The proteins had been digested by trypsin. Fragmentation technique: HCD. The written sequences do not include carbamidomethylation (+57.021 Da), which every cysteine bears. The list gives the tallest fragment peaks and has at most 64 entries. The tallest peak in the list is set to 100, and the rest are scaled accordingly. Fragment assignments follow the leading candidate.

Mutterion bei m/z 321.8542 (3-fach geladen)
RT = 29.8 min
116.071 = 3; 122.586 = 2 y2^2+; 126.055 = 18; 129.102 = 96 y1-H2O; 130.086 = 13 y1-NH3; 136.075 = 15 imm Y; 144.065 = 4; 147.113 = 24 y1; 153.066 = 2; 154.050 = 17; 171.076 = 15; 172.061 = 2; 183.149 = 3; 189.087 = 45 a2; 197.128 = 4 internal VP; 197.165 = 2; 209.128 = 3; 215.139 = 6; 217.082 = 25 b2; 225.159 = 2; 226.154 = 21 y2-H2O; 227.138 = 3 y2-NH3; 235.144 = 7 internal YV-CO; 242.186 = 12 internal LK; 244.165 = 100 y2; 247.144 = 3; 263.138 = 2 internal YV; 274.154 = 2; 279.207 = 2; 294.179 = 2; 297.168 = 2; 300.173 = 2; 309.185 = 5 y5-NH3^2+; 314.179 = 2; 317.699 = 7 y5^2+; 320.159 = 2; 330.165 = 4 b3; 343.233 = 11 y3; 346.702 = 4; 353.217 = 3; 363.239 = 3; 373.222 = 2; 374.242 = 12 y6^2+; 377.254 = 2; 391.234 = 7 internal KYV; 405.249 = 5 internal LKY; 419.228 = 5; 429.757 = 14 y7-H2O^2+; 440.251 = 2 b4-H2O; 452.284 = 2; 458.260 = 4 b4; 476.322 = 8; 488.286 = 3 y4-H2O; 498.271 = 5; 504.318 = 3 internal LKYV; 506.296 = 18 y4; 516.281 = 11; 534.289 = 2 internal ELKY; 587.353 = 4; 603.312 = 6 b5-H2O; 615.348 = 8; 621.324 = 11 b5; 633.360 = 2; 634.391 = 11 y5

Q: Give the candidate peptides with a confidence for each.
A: SELKYVPK
Reliability: 99%